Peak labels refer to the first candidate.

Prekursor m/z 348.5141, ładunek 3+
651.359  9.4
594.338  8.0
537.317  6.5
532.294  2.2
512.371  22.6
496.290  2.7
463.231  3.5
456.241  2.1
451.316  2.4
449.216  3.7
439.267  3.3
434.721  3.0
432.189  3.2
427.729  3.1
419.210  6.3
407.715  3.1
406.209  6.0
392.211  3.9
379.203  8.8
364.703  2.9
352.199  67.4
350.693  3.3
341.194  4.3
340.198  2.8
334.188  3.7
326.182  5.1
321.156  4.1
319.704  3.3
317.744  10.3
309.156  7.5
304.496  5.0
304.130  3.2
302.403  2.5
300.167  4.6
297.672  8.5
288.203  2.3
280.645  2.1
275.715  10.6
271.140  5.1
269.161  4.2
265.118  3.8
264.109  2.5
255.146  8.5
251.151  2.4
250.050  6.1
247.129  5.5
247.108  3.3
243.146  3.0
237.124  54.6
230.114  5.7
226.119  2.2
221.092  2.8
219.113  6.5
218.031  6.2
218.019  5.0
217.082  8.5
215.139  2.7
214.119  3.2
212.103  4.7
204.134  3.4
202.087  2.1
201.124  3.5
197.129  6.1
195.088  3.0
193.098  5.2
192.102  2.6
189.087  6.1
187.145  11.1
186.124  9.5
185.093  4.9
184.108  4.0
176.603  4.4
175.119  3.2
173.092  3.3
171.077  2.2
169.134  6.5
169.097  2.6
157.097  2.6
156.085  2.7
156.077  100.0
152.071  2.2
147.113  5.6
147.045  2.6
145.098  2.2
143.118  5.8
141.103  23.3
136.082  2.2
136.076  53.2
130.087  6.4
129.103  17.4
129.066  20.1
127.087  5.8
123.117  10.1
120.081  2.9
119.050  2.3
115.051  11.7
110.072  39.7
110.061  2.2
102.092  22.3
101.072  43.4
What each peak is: y1 +H at 156.077, y2 +V at 255.146, y3 +P at 352.199, y3++ at 176.603, y4 +K[GG] at 594.338, y4++ at 297.672, y5 +G at 651.359, y5++ at 326.182, y6++ +Y at 407.715, b2 +GA at 129.066, b3 +T at 230.114, y3-H2O at 334.188, b3-H2O at 212.103, b5-H2O at 432.189, a2 at 101.072, int. AT-CO at 145.098, int. PV-CO at 169.134, int. AT at 173.092, int. YG-CO at 193.098, int. PV at 197.129, int. YG at 221.092, int. TY-CO at 237.124, int. TY-H2O at 247.108, int. TY at 265.118, int. GK[GG] at 300.167, int. K[GG]P at 340.198, int. K[GG]PV at 439.267, int. YGK[GG] at 463.231, int. GK[GG]PV at 496.290, imm(H) at 110.072, imm(Y) at 136.076
Proposed peptide: GATYGK[GG]PVH (almost certain)
Precursor error: +0.8 ppm
Explained intensity: 56%
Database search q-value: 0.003
Protein's organism: Homo sapiens
Precursor neutral mass: 1042.520 Da
Termini: one end was not made by the enzyme
Order taken from the database: G1-A2

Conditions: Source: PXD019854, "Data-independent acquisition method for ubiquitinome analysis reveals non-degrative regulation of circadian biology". Derived from Homo sapiens. Lysis in SDC buffer, reduction/alkylation, trypsin/LysC digestion; basic reversed-phase fractionation into 96 fractions concatenated into pools; K-ε-GG antibody diGly enrichment; nanoLC (50 cm C18) on Q Exactive HF-X, DDA Top12 HCD for library. Protease used: trypsin. Peptide fragmentation: HCD.